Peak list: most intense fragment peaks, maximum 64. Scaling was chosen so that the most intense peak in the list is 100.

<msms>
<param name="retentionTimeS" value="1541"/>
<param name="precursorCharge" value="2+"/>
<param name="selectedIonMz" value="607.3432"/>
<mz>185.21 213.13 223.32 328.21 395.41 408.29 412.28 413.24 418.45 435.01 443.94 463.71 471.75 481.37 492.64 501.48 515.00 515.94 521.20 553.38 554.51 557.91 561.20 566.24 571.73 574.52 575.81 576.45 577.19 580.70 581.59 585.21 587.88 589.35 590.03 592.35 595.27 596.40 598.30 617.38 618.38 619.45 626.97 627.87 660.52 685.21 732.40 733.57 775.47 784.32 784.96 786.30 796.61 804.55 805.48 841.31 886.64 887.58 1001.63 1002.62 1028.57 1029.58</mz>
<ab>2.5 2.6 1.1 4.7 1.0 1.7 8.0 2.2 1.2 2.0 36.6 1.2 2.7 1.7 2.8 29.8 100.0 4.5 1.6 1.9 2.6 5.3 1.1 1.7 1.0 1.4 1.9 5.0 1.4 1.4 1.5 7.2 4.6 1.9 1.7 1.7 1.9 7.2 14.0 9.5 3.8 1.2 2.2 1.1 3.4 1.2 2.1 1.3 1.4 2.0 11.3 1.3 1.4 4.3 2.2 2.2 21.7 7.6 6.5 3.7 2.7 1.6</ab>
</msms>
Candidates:
  VLDPEGK[+57.0215]GTIK [65%]
Peaks accounted for: 185.21 [a2] | 213.13 [b2] | 328.21 [b3] | 443.94 [y8++] | 501.48 [y9++] | 554.51 [b5] | 557.91 [y10++] | 598.30 [p-H2O++] | 660.52 [y6] | 886.64 [y8] | 887.58 [y8 iso1] | 1001.63 [y9] | 1002.62 [y9 iso1]

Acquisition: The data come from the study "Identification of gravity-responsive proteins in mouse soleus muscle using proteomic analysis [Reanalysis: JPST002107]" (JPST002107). The sample was obtained from Mus musculus. Recorded for this sample: strain: C57BL/6J; material: soleus muscle; treatment: hypergravity. Digested with trypsin. Source instrument: LTQ Orbitrap Elite. Fragment masses are of low resolution, good to about 0.5 m/z.